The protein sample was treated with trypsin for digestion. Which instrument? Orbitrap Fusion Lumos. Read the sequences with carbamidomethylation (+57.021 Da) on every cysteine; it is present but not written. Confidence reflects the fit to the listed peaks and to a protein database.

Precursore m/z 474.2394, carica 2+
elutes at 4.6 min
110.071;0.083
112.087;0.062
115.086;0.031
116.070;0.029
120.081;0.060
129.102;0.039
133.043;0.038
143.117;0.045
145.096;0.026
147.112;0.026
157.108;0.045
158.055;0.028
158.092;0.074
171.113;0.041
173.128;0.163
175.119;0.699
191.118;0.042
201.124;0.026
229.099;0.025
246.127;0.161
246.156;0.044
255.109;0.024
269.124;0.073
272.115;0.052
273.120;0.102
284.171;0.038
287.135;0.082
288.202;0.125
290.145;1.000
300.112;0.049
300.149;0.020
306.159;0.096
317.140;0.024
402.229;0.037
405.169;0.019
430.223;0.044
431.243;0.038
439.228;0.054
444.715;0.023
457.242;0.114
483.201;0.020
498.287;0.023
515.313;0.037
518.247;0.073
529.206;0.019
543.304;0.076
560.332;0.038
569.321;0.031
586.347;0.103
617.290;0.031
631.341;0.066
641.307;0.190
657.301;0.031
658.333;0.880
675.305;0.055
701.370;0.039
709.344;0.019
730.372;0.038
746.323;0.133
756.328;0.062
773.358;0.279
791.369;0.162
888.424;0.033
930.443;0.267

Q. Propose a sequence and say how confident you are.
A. {"RCLIDDR": "high, 99%"}

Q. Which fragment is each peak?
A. y1 = 175.119, y2 = 290.145, y3 = 405.169, y4 = 518.247, y5 = 631.341, y6 = 791.369, b2 = 317.140, b3 = 430.223, b4 = 543.304, b5 = 658.333, b6 = 773.358, y1-H2O = 157.108, y1-NH3 = 158.092, y2-NH3 = 273.120, b2-NH3 = 300.112, b5-NH3 = 641.307, b6-NH3 = 756.328, a3 = 402.229, a4 = 515.313, R-NH3 immonium = 112.087, C(cam) immonium = 133.043

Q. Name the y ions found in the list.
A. y1, y2, y3, y4, y5 and y6.